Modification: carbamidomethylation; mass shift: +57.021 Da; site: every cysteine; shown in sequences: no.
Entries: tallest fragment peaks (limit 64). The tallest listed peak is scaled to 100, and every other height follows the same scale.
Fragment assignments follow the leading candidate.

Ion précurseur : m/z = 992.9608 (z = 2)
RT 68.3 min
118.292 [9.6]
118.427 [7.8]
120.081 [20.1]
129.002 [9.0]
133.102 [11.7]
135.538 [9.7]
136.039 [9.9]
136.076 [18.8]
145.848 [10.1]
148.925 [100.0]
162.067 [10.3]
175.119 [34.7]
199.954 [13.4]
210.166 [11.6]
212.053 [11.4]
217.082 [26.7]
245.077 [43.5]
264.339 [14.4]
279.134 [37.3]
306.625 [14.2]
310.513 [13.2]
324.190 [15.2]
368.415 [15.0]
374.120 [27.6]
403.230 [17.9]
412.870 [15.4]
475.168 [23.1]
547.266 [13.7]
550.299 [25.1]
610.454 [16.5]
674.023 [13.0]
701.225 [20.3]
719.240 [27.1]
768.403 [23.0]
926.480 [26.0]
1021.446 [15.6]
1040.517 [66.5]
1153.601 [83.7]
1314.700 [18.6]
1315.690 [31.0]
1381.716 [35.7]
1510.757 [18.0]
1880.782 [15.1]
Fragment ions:
y(1)	175.119
y(3)	403.230
y(4)	550.299
y(6)	768.403
y(8)	926.480
y(9)	1040.517
y(10)	1153.601
y(12)	1381.716
y(13)	1510.757
b(2)	245.077
b(3)	374.120
b(4)	475.168
b(6)	719.240
b(6)-H2O	701.225
a(2)	217.082
imm F	120.081
Candidates, best first:
- DEETEDILNSAFAFLDR, 99%
Mods: none | Precursor mass error: +0.4 ppm | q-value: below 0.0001 | Measured neutral mass: 1983.907 Da

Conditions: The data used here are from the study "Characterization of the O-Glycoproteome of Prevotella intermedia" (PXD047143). The sample comes from Prevotella intermedia ATCC 25611 = DSM 20706. Experimental condition: strain: ATCC 25611. The protease used was trypsin. MS/MS acquired on Orbitrap Fusion Lumos.